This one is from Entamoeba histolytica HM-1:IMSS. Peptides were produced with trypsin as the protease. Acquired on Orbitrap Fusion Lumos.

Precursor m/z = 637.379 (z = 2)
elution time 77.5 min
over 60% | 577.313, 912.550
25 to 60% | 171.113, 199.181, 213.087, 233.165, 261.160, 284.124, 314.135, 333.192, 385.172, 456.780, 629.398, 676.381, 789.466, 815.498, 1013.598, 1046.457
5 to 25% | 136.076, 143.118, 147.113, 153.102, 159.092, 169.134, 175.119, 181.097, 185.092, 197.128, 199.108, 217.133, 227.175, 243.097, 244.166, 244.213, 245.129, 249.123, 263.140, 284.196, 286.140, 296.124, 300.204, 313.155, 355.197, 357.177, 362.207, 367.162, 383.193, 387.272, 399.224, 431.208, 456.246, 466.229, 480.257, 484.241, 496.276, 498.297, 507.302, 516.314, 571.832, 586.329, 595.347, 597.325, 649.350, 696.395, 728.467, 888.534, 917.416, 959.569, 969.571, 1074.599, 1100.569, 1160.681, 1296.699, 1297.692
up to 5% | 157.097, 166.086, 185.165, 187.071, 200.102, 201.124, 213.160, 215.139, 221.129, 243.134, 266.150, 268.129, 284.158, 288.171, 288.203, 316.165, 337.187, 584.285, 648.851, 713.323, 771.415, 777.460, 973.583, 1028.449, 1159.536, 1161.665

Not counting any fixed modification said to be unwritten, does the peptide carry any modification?
Nope.

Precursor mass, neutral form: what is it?
The value is 1272.743 Da, the product of (m/z − 1.00728) and 2.

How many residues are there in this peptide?
Residue count: 11.

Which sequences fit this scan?
IFTPSVLEVIR (confidence 99%)

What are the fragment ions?
912.55 = y8, 233.17 = a2, 261.16 = b2, 1013.60 = y9, 815.50 = y7, 629.40 = y5, 456.78 = y8^2, 175.12 = y1, 728.47 = y6, 286.14 = TPS internal, 516.31 = y4, 362.21 = b3, 571.83 = y10-H2O^2, 387.27 = y3, 507.30 = y9^2, 268.13 = TPS-H2O internal, 288.20 = y2
Likely co-fragmented peptide: TPDAVIVPFWK/2 at m/z 636.85, with 147.11 = y1, 199.11 = b2, 314.14 = b3, 333.19 = y2, 385.17 = b4, 480.26 = y3, 484.24 = b5, 577.31 = y4, 597.33 = b6, 676.38 = y5, 696.40 = b7, 789.47 = y6, 888.53 = y7, 959.57 = y8, 1074.60 = y9